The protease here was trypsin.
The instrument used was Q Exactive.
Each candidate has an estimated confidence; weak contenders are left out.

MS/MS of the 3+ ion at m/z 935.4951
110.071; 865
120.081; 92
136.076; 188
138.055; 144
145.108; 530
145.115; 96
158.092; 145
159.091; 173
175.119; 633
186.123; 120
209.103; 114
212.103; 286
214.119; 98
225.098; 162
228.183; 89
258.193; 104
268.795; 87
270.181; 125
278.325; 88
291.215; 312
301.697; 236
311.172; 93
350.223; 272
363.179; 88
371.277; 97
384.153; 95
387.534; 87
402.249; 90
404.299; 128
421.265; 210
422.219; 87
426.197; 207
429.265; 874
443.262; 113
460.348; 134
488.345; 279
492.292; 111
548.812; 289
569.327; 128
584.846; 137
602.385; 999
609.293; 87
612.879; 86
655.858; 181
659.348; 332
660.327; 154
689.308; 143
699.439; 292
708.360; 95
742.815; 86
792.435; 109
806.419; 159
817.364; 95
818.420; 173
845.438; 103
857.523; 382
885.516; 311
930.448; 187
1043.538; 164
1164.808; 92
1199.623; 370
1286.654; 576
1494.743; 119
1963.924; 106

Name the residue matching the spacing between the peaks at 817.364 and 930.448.
Observed difference: 113.084. Matching residue: leucine or isoleucine (L/I). Residue mass: 113.084.

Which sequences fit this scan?
#1 (itraq4)-AK(itraq4)NPWPNVDAHSGVLLQYYGMR | 90%

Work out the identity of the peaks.
602.385 -> b3, 110.071 -> immonium H, 175.119 -> y1, 1286.654 -> y11, 145.108 -> intact tag, 857.523 -> a5, 1199.623 -> y10, 885.516 -> b5, 699.439 -> b4, 548.812 -> b7++, 212.103 -> int(NP), 488.345 -> b2, 350.223 -> b4++, 301.697 -> b3++, 426.197 -> int(PNVD), 136.076 -> immonium Y, 930.448 -> y7, 655.858 -> b9++, 159.091 -> immonium W, 1043.538 -> y8, 225.098 -> int(HS), 158.092 -> y1-NH3, 689.308 -> y5, 460.348 -> a2, 270.181 -> int(GVL), 186.123 -> int(NV-CO), 1494.743 -> y13, 209.103 -> int(AH), 443.262 -> b5++, 214.119 -> int(NV), 817.364 -> y6, 384.153 -> int(YYG), 311.172 -> int(PNV), 363.179 -> y3

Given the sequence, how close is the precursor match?
m/z calculated: 935.4897. Resulting error: +5.8 ppm.

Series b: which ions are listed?
b2, b3, b4, b5, b7 and b9.